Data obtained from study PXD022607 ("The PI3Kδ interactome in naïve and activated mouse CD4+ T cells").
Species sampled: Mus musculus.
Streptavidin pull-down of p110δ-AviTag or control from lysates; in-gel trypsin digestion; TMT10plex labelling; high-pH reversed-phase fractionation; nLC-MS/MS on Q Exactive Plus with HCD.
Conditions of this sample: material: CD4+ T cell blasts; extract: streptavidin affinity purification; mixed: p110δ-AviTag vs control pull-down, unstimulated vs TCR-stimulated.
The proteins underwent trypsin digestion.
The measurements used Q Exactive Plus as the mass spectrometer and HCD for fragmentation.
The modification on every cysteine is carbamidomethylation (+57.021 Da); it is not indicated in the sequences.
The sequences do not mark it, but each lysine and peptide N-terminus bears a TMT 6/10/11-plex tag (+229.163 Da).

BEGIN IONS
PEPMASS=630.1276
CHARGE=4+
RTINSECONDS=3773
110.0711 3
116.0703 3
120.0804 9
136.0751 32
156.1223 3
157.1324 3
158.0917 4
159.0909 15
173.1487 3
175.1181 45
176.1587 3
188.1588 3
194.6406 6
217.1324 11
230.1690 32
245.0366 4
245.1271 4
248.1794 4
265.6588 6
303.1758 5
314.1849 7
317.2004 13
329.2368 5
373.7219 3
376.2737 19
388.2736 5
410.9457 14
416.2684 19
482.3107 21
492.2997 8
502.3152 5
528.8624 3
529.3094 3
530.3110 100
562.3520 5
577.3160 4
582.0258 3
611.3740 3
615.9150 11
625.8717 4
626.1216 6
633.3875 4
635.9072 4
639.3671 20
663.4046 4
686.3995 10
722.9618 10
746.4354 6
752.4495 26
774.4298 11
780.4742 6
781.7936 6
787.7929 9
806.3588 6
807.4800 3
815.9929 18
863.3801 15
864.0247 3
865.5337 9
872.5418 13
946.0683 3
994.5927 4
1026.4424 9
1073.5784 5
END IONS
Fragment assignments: y1 +R at 175.12, y6++ at 615.92, y6+++ at 410.95, y8++ +VD at 722.96, y8+++ at 482.31, y9++ +D at 780.47, y10++ +A at 815.99, y11++ +L at 872.54, y11+++ at 582.03, y12++ +F at 946.07, y13++ +P at 994.59, y13+++ at 663.40, b1 +S at 317.20, b2 +V at 416.27, b3 +N at 530.31, b5 +PF at 774.43, b8 +LAD at 1073.58, b15+++ at 781.79, y1-NH3 at 158.09, y10-NH3++ at 807.48, y11-NH3++ at 864.02, a2 at 388.27, a3 at 502.32, a5 at 746.44, precursor-NH3++++ at 625.87, PF-CO internal at 217.13, PF internal at 245.13, imm F at 120.08, whole tag at 230.17, precursor-NH3++++ isotope at 626.12
Candidates: {"SVNPFLADVDKLKLDR": "high"}
Modified residues: only the fixed ones
Elemental formula: C106[13C]12H196N25[15N]3O31
Monoisotopic mass: 2516.4935 Da
Precursor error: -4.8 ppm
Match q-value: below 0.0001
Protein: Cytoskeleton-associated protein 5 (Ckap5, A2AGT5)
Location: 474-489
Protein's organism: Mus musculus
Observed mass: 2516.481 Da
Order not shown by the fragments: V9-D10, K11-D15